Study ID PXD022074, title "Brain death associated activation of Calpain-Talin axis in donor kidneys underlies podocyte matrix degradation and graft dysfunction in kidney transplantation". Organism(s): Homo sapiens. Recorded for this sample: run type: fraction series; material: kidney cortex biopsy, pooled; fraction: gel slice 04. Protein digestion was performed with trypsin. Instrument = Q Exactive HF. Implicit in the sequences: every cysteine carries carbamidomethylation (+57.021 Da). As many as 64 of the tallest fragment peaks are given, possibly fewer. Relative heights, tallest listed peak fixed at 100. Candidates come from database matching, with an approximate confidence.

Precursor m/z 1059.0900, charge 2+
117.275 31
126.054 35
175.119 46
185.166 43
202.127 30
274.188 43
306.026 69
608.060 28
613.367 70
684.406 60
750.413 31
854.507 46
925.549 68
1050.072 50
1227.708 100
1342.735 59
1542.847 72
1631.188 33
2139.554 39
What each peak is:
y1: 175.12
a2: 185.17
y2: 274.19
y5: 613.37
y6: 684.41
y8: 854.51
y9: 925.55
p-H2O^2+: 1050.07
y12: 1227.71
y13: 1342.74
y15: 1542.85
Best match: VLQSFTVDSSKAGLAPLEVR
Assignment confidence: 90%
PTMs: none; Elemental formula: C94H157N25O30; Monoisotopic mass: 2116.1528 Da; Share of listed intensity explained: 69%; Bond coverage: 9 of 19; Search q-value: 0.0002; From protein: Filamin-B (FLNB, O75369); Residues: 1439-1458; Taxon: Homo sapiens; Order not shown by the fragments: V1-F5, T6-V7, S9-K11, G13-L14, P16-E18